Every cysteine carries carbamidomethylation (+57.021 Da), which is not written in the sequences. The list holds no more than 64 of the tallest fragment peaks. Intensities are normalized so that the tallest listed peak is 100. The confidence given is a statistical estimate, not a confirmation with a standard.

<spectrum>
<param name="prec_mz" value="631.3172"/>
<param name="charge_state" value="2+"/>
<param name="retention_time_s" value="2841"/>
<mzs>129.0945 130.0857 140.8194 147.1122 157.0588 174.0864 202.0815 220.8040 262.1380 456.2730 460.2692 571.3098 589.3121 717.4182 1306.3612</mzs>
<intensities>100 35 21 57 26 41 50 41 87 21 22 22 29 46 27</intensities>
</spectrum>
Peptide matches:
1) NSDDLKEVVDK	near certain, 99%
Formula: C52H88N14O22; Bond coverage: 6 of 10; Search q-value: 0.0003; Protein match: Amino acid ABC transporter, amino acid-binding protein (SPD_1226, A0A0H2ZQB5); Residues whose order the peaks leave open: N1-S2, D3-L5
Assignments:
* 262.1380 = y2
* 147.1122 = y1
* 202.0815 = b2
* 717.4182 = y6
* 174.0864 = a2
* 130.0857 = y1-NH3
* 589.3121 = y5
* 460.2692 = y4
* 571.3098 = y5-H2O

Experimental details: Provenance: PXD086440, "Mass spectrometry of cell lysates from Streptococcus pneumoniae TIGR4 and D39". The study covers Streptococcus pneumoniae TIGR4 and Streptococcus pneumoniae D39. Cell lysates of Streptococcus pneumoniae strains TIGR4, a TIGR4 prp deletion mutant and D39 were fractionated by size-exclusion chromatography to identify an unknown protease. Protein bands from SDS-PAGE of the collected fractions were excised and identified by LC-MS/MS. The proteins underwent trypsin digestion. Run on Q Exactive HF.